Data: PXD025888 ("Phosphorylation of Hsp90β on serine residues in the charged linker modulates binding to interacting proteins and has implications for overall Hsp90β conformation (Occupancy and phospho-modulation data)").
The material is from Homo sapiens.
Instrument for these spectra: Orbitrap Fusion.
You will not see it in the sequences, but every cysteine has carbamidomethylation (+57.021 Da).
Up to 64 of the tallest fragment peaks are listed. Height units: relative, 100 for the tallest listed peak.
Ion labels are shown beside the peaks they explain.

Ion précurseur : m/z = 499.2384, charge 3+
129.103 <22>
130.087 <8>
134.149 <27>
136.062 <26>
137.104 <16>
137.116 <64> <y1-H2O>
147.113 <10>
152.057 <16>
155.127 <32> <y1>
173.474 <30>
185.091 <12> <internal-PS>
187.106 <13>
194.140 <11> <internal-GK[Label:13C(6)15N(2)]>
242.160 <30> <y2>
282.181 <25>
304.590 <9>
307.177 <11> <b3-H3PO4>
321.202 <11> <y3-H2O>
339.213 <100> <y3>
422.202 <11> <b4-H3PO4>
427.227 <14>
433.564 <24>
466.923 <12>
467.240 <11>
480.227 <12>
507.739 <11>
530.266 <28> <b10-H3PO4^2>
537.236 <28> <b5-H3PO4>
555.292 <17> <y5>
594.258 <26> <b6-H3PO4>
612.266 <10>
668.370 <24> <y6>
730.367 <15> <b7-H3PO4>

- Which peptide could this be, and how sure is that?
  R[Label:13C(6)15N(4)]AS[Phospho]DDGK[Label:13C(6)15N(2)]LTDPSK[Label:13C(6)15N(2)] - 0.99

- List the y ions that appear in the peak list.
  y1, y2, y3, y5 and y6.

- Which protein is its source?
  RAF proto-oncogene serine/threonine-protein kinase (RAF1, P04049), residues 41 to 53.

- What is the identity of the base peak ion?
  The peak at m/z 339.213 belongs to y3, i.e. the last 3 residues (PSK), charge 1+.

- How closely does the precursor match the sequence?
  Computed m/z 499.2381, giving +0.5 ppm error.